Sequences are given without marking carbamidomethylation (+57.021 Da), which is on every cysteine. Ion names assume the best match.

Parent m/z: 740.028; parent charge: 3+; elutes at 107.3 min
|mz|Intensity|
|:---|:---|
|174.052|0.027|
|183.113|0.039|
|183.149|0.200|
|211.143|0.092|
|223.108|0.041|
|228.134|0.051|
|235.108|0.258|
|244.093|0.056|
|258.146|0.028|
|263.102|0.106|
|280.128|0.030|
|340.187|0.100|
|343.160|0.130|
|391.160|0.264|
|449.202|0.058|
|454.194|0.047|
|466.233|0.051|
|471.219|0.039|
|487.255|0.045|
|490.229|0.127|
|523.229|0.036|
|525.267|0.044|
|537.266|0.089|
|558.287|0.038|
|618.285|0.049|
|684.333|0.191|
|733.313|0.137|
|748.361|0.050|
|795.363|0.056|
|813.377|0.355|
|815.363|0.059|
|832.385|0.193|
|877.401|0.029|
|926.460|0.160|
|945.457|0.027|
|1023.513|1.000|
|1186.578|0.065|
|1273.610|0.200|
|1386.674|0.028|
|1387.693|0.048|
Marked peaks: {"183.149": "int(PI-CO)", "211.143": "int(PI)", "228.134": "int(QV)", "235.108": "a2", "244.093": "int(QD)", "258.146": "y2-H2O", "263.102": "b2", "340.187": "int(PIE)", "343.160": "int(VQD)", "391.160": "b3", "449.202": "y3-NH3", "466.233": "y3", "471.219": "int(QVQD)", "487.255": "int(PIEF)", "490.229": "b4", "537.266": "y4", "558.287": "int(PIEFA)", "618.285": "b5", "684.333": "y5", "733.313": "b6", "748.361": "int(PIEFAW[Trp->Kynurenin])", "795.363": "y6-H2O", "813.377": "y6", "815.363": "b7-NH3", "832.385": "b7", "926.460": "y7", "945.457": "b8", "1023.513": "y8", "1186.578": "y9", "1273.610": "y10", "1387.693": "b12-H2O"}
Peptide: DFQVQDVISYPIEFAW[Trp->Kynurenin]EK
Est. probability: 90%
Not ruled out: n/a
Modifications: oxidation to kynurenine on W16; Formula: C104H148N22O32; Share of listed intensity explained: 93%; Bonds covered: 14 of 17; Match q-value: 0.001; Source protein: Heat shock protein Hsp88 (SMACR_01721, A0A8S8ZYJ1); Position in protein: 389-406; Species: Sordaria macrospora; Measured neutral mass: 2217.062 Da; Order taken from the database: D1-F2, W16-K18

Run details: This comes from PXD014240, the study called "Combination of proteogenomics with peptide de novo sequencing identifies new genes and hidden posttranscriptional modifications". Biological source: Sordaria macrospora. Conditions of this sample: strain: R19027 (wild type); genotype: wild type; genome: PRJNA391581; material: mycelium; time: 7 days; medium: BMM liquid medium; method: trypsin digestion, pH 8. The protease used was trypsin.